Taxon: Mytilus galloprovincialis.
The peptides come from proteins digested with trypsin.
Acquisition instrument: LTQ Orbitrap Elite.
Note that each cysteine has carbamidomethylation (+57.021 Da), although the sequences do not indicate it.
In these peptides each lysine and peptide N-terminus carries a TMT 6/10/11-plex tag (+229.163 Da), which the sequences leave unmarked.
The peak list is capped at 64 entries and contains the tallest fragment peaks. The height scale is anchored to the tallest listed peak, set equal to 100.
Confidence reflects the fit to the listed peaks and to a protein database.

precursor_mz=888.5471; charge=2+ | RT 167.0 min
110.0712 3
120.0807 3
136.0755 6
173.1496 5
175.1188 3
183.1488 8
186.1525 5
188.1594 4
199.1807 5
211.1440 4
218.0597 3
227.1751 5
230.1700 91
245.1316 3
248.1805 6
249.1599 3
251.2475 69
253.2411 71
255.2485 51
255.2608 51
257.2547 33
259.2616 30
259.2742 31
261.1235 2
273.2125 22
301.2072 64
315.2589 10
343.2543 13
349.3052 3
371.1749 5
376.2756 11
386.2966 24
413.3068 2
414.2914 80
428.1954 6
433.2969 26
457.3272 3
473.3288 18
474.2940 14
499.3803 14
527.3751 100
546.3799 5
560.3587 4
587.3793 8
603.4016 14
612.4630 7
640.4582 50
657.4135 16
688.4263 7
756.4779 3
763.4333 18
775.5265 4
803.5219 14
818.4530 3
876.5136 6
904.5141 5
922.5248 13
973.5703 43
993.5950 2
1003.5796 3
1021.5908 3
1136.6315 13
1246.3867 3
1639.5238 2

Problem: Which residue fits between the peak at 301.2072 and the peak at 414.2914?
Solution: The residue mass of leucine or isoleucine (L/I) is 113.0841, which matches the gap of 113.0842.

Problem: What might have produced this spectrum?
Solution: AILIYPLCGIGK - confident, 99%

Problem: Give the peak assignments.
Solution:
527.3751  b3+
230.1700  intact tag
414.2914  b2+
301.2072  b1+
640.4582  b4+
973.5703  y7+
433.2969  y2+
386.2966  a2+
273.2125  a1+
763.4333  y5+
803.5219  b5+
603.4016  y4+
499.3803  a3+
1136.6315  y8+
376.2756  y1+
183.1488  internal-PL-CO
612.4630  a4+
876.5136  y6+
428.1954  internal-PLCG
136.0755  Y immonium
227.1751  internal-IL
546.3799  y3+
371.1749  internal-PLC
199.1807  internal-IL-CO
775.5265  a5+
211.1440  internal-PL
218.0597  internal-CG
261.1235  internal-YP

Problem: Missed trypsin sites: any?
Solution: No missed sites.

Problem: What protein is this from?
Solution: Low-density lipoprotein receptor-related protein 4 (MGAL_10B090227, A0A8B6H8C3), residues 550 to 561.

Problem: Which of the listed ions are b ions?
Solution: b1, b2, b3, b4 and b5.

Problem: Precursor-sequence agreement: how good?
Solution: The calculated value is m/z 888.5465, and the resulting error is +0.6 ppm.